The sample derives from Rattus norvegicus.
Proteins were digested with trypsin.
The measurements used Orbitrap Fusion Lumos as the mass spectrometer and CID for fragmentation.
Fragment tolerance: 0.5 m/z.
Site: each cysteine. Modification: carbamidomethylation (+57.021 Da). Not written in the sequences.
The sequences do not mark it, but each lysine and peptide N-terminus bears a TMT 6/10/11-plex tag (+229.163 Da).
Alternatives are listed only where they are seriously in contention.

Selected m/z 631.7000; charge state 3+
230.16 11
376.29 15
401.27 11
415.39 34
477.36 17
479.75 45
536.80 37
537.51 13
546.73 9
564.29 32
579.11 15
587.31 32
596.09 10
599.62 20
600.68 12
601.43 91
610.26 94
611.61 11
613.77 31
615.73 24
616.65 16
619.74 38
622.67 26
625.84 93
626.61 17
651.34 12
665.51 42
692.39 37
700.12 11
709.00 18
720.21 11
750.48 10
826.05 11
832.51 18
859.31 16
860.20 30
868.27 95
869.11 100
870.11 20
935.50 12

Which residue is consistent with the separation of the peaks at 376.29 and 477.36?
That is a gap of 101.07, so it matches threonine (T) (residue mass 101.05).

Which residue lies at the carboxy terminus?
The residue is lysine (K).

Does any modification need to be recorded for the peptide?
Negative.

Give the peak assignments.
376.29 -> y1 +K, 477.36 -> y2 +T, 564.29 -> y3 +S, 692.39 -> y5 +GA, 935.50 -> y7 +NE, 587.31 -> b1 +K, 415.39 -> b3++ +LE, 479.75 -> b4++ +E, 536.80 -> b5++ +N, 601.43 -> b6++ +E, 665.51 -> b8++ +GA, 709.00 -> b9++ +S, 750.48 -> b10-H2O++, 625.84 -> prec-H2O+++

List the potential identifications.
KLEENEGASTK
Assignment confidence: very strong
Alternative assignments: none close

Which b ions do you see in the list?
b1, b3, b4, b5, b6, b8 and b9.

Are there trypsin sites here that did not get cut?
1, namely after K1.

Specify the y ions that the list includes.
y1, y2, y3, y5 and y7.